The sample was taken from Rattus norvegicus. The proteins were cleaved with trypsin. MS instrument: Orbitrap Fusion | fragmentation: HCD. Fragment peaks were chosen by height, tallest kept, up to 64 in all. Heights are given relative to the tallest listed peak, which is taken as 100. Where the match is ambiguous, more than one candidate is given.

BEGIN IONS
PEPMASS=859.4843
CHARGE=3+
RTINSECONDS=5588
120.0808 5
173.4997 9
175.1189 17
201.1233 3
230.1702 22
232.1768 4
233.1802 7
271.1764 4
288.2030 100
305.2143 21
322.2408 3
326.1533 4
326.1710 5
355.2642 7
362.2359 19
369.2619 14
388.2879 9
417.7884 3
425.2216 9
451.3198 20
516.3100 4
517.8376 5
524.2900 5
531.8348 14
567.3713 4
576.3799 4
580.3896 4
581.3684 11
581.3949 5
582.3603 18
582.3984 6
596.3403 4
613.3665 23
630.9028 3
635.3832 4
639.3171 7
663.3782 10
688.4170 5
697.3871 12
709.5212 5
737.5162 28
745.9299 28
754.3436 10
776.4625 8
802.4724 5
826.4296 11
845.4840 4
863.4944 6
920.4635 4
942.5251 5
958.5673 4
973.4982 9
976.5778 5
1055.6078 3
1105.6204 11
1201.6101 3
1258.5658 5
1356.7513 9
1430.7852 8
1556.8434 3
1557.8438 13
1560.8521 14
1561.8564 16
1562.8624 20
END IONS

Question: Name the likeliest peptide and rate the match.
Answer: (+304.21)-K(+304.21)PPMVVDDLFEDMK(+304.21) (0.99)

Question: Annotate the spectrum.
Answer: y1 at 451.3198, y2 at 582.3603, y3 at 697.3871, y4 at 826.4296, y5 at 973.4982, y7 at 1201.6101, y13++ at 920.4635, b1 at 737.5162, b1++ at 369.2619, b2++ at 417.7884, b4++ at 531.8348, b5++ at 581.3684, b6++ at 630.9028, b7++ at 688.4170, b8++ at 745.9299, b9++ at 802.4724, a1 at 709.5212, internal PPM at 326.1533, internal PPMV at 425.2216, internal PPMVV at 524.2900, internal PPMVVD at 639.3171, F immonium at 120.0808, whole tag at 305.2143

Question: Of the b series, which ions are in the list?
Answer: b1, b2, b4, b5, b6, b7, b8 and b9.

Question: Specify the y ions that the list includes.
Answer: y1, y2, y3, y4, y5, y7 and y13.